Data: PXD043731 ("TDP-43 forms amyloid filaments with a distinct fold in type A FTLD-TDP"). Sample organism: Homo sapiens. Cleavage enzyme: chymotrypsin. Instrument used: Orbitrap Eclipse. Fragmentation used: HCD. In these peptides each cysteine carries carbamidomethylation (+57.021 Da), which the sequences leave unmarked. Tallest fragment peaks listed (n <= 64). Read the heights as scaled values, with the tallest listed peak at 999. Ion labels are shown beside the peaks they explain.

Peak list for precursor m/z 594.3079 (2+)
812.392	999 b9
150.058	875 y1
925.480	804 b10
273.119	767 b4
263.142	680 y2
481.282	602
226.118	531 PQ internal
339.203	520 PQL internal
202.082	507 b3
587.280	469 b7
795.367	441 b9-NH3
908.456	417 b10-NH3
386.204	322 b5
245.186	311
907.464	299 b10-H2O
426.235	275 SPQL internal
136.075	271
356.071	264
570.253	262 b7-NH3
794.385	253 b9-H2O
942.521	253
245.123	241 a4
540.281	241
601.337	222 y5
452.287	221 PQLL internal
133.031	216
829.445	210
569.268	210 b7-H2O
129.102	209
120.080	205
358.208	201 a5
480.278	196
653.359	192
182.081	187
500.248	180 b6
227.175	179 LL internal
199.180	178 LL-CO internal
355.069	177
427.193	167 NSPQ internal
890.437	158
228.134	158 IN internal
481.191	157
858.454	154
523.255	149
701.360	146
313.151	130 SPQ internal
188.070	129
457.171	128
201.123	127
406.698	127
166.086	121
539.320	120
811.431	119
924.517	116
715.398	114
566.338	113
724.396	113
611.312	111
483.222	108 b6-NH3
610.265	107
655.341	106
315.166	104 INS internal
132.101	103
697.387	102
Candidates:
  SGGAINSPQLLM - 0.99
PTMs: none; Theoretical neutral mass: 1186.6016 Da; Matched intensity: 64%; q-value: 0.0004; From protein: Choline dehydrogenase, mitochondrial (CHDH, Q8NE62); Species: Homo sapiens; Specificity: one end was not made by the enzyme